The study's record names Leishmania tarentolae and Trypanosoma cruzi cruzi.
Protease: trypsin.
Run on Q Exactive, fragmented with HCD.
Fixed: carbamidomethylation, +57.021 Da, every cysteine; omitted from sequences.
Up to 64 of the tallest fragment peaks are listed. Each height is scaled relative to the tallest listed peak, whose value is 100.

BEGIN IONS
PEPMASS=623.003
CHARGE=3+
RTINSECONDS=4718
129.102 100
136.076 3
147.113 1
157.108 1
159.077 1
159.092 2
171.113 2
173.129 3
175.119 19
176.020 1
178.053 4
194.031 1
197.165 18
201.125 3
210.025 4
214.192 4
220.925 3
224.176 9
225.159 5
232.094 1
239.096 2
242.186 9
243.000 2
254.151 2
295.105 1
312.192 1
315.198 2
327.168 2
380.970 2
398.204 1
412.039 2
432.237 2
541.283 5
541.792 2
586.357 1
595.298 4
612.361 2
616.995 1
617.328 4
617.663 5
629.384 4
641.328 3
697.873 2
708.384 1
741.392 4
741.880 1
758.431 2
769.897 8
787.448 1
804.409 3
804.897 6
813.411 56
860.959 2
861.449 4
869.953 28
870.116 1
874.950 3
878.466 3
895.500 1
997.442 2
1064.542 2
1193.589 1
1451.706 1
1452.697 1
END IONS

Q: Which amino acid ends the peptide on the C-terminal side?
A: Residue: arginine (R).

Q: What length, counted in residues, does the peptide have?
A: 16 amino acid residues.

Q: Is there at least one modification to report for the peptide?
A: The answer is no.

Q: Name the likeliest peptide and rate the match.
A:
#1 KLSGSLAEWHEAVQRR - almost certain, 99%

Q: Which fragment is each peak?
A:
y14++ 813.41
y15++ 869.95
y1 175.12
b2 242.19
b2-H2O 224.18
y13++ 769.90
y14-NH3++ 804.90
b2-NH3 225.16
y8++ 541.28
prec-NH3+++ isotope 617.66
y12++ 741.39
y5 629.38
y15-NH3++ 861.45
a2 214.19
prec-NH3+++ 617.33
y14-H2O++ 804.41
int(LS-CO) 173.13
y10++ 641.33
int(LS) 201.13
y7-NH3 878.47
int(AV) 171.11
y15-H2O++ 860.96
y6 758.43
y11++ 697.87
imm(W) 159.09
y8-NH3 1064.54
y5-NH3 612.36
y5++ 315.20
int(SGS) 232.09
b3-NH3 312.19
prec-H2O+++ 617.00
b6 586.36
y1-H2O 157.11
y9-NH3 1193.59
y7 895.50